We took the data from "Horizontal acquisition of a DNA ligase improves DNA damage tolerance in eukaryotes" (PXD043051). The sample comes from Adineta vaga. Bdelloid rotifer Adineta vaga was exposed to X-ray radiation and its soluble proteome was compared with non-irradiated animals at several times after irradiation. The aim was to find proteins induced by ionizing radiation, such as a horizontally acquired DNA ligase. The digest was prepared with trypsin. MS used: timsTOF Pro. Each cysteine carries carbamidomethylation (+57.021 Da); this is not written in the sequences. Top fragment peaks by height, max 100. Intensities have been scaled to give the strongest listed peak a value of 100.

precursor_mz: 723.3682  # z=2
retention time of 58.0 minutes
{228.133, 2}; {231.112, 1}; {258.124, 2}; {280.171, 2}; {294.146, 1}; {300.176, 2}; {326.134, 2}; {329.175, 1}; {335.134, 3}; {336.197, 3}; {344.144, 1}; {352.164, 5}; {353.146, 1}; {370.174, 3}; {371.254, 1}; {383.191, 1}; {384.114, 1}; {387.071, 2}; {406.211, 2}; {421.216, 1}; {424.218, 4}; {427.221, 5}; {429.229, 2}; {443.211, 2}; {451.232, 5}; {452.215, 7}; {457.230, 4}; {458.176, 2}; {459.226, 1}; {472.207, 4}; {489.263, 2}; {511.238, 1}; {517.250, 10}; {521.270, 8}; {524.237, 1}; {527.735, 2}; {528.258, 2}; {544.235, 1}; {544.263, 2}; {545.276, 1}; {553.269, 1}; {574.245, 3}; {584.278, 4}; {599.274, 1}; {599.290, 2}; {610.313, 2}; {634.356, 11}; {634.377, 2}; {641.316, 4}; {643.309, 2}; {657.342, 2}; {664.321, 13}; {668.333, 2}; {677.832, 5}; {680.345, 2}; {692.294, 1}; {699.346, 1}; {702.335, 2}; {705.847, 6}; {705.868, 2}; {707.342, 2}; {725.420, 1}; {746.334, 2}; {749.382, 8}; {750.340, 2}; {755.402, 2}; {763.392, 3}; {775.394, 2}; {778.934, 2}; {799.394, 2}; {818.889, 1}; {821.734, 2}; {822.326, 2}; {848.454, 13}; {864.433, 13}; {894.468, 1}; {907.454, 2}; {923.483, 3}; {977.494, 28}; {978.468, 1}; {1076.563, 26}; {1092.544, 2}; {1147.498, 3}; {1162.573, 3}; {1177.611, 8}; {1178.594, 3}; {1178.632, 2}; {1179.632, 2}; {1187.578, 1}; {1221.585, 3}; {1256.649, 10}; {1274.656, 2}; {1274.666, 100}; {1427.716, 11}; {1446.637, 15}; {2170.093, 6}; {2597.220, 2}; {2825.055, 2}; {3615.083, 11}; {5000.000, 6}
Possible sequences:
1. GNPTVEVDLWTSK | 99%
Modified residues: none | Chemical formula: C64H100N16O22 | Theoretical neutral mass: 1444.7198 Da | Precursor error: +1.4 ppm | Share of listed intensity explained: 53% | Bonds covered: 8 of 12 | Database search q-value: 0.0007 | Precursor neutral mass: 1444.722 Da | Order taken from the database: G1-N2, W10-K13
Ions assigned:
326.134 internal EVD-H2O
344.144 internal EVD
352.164 b4-H2O
353.146 b4-NH3
370.174 b4
427.221 internal PTVE
443.211 internal VEVD
451.232 b5-H2O
452.215 b5-NH3
457.230 internal EVDL
521.270 y4
634.356 y5
641.316 internal PTVEVD
749.382 y6
848.454 y7
907.454 b9-H2O
977.494 y8
1076.563 y9
1177.611 y10
1256.649 y11-H2O
1274.666 y11